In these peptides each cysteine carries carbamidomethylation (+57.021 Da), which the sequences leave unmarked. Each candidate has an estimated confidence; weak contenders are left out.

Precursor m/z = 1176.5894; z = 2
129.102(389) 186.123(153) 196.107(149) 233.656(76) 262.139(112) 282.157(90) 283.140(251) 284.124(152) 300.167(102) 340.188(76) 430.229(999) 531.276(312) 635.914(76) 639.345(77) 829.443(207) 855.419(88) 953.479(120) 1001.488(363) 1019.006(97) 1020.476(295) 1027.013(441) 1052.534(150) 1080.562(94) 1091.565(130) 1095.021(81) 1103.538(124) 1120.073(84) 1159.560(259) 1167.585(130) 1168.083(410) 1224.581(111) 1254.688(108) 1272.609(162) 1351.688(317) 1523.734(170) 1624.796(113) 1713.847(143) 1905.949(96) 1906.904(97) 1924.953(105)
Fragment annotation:
262.139 y2 +DK
430.229 y4 +PA
531.276 y5 +T
829.443 y8 +GQI
1001.488 y10 +GD
1272.609 y12 +RN(deam)
1713.847 y17
1027.013 y20^2 +PIE
300.167 b3 +NGK
639.345 b6 +PIE
1080.562 b11
1351.688 b13 +RN(deam)
1523.734 b15 +GD
1103.538 b22^2
129.102 y1-H2O
282.157 b3-H2O
283.140 b3-NH3
1905.949 b19-NH3
953.479 b19-NH3^2
1095.021 b22-NH3^2
1167.585 p-H2O^2
1168.083 p-NH3^2
186.123 internal GK
284.124 internal PAD
340.188 internal PIE
Candidates:
* NGKPIEGAVVDRN(deam)GDGQITPADK, probability 90%
Backbone bonds with an ion: 9 of 22; Order taken from the database: N1-K3, P4-E6, G7-D11, R12-N13, G14-D15, G16-I18, P20-A21

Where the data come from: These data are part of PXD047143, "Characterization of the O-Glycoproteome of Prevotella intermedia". Taxon: Prevotella intermedia ATCC 25611 = DSM 20706. The sample: strain: ATCC 25611. The peptides result from digestion with trypsin. Instrument for these spectra: Orbitrap Fusion Lumos.